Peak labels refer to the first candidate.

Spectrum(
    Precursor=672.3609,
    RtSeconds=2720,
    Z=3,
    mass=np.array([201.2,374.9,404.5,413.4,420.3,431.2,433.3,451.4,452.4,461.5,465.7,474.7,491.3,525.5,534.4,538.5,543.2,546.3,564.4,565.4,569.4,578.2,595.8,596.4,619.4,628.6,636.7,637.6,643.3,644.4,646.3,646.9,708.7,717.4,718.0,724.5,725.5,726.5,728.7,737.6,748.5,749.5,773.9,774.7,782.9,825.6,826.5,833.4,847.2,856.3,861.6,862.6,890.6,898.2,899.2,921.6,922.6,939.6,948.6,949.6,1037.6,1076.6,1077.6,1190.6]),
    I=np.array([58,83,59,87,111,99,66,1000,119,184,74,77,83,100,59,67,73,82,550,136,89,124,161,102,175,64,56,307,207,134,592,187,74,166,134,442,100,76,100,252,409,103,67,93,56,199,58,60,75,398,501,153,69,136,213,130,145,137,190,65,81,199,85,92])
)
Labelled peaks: y1 +K[iTRAQ8plex] at 451.4, y2 +I at 564.4, y3 +C[Carbamidomethyl] at 724.5, y4 +T at 825.6, y4++ at 413.4, y5 +N at 939.6, y6++ +Q at 534.4, y7++ +S at 578.2, b1 +[iTRAQ8plex]-D at 420.3, b2 +A at 491.3, b3 +Q at 619.4, b4 +E at 748.5, b4++ at 374.9, b5 +L at 861.6, b6 +S at 948.6, b6++ at 474.7, b7 +Q at 1076.6, b8 +N at 1190.6, b8++ at 595.8, b9++ +T at 646.3, b11++ +C[Carbamidomethyl]I at 782.9, y1-H2O at 433.3, y5-H2O at 921.6, y5-NH3 at 922.6, y6-H2O++ at 525.5, b6-H2O++ at 465.7, b9-H2O++ at 637.6, b10-H2O++ at 717.4, b11-H2O++ at 773.9, y1 13C at 452.4, y2 13C at 565.4, y3 13C at 725.5, b4 13C at 749.5, y4 13C at 826.5, b5 13C at 862.6, b6 13C at 949.6, b7 13C at 1077.6
Call: [iTRAQ8plex]-DAQELSQNTC[Carbamidomethyl]IK[iTRAQ8plex] - 99%
Chemical formula: C70[13C]14H143N23[15N]2O29S
Precursor error: -0.3 ppm
Explained intensity: 69%
Bonds covered: 11 of 11
Measured neutral mass: 2014.061 Da
Order not shown by the fragments: none

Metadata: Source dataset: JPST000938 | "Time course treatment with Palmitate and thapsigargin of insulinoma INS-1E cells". Sample source (organism): Rattus rattus. Recorded for this sample: material: INS-1E insulinoma cells; strain: INS-1E. Proteolysis: trypsin. Measured on LTQ Orbitrap Velos (CID). Fragment masses are of low resolution, good to about 0.5 m/z.